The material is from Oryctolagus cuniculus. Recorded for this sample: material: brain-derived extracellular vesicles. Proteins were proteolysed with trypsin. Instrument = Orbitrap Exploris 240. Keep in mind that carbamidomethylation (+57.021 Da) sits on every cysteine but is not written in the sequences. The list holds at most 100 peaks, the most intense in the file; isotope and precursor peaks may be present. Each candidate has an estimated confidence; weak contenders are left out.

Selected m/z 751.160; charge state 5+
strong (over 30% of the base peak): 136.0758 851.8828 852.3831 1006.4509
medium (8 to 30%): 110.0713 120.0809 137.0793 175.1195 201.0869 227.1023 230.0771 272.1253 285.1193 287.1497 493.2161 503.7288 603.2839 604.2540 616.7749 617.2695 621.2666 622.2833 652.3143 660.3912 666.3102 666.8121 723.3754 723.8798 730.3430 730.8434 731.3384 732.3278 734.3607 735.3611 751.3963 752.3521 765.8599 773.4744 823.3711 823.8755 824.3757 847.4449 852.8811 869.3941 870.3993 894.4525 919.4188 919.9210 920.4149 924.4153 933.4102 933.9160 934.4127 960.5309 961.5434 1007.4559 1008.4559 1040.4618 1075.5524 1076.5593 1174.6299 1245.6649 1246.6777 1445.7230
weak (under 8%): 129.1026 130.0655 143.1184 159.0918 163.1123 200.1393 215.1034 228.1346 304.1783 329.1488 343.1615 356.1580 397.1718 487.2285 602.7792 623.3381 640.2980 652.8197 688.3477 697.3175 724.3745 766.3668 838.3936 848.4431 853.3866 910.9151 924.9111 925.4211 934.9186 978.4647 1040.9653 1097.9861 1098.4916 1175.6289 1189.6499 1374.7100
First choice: FRPSDEHHPEVQADGYVDNLAEAVDLLLQHAHE, probability 99%
Mods: none | Elemental formula: C164H243N47O55 | Explained intensity: 80% | Cleavages seen: 26 of 32 | Source protein: Phospholysine phosphohistidine inorganic pyrophosphate phosphatase (LHPP, G1SWS5) | Position in protein: 238-270 | Order not shown by the fragments: F1-R2, P3-D5, P9-E10, N19-L20, H32-E33
Marked peaks:
285.12	y2 +HE
356.16	y3 +A
493.22	y4 +H
621.27	y5 +Q
734.36	y6 +L
847.44	y7 +L
960.53	y8 +L
1075.55	y9 +D
1174.63	y10 +V
1245.66	y11 +A
623.34	y11++
1374.71	y12 +E
1445.72	y13 +A
723.38	y13++
894.45	y16++ +DNL
304.18	b2 +FR
603.28	b5 +PSD
732.33	b6 +E
869.39	b7 +H
1006.45	b8 +H
503.73	b8++
616.77	b10++ +PE
666.31	b11++ +V
730.34	b12++ +Q
487.23	b12+++
765.86	b13++ +A
823.37	b14++ +D
851.88	b15++ +G
933.41	b16++ +Y
1040.46	b18++ +VD
604.25	y5-NH3
287.15	b2-NH3
924.42	b16-H2O++
200.14	VQ-CO internal
201.09	AE internal
215.10	VD internal
227.10	PE internal
228.13	VQ internal
230.08	DN internal
272.13	AEA internal
329.15	VDN internal
343.16	DNL internal
640.30	PEVQAD internal
110.07	imm. H
120.08	imm. F
136.08	imm. Y
137.08	imm. Y isotope
666.81	b11++ isotope
723.88	y13++ isotope
730.84	b12++ isotope
731.34	b12++ 2nd isotope
735.36	y6 isotope
766.37	b13++ isotope
823.88	b14++ isotope
824.38	b14++ 2nd isotope
848.44	y7 isotope
852.38	b15++ isotope
852.88	b15++ 2nd isotope
853.39	b15++ 3rd isotope
870.40	b7 isotope
924.91	b16-H2O++ isotope
925.42	b16-H2O++ 2nd isotope
933.92	b16++ isotope
934.41	b16++ 2nd isotope
934.92	b16++ 3rd isotope
1007.46	b8 isotope
1008.46	b8 2nd isotope
1040.97	b18++ isotope
1076.56	y9 isotope
1175.63	y10 isotope
1246.68	y11 isotope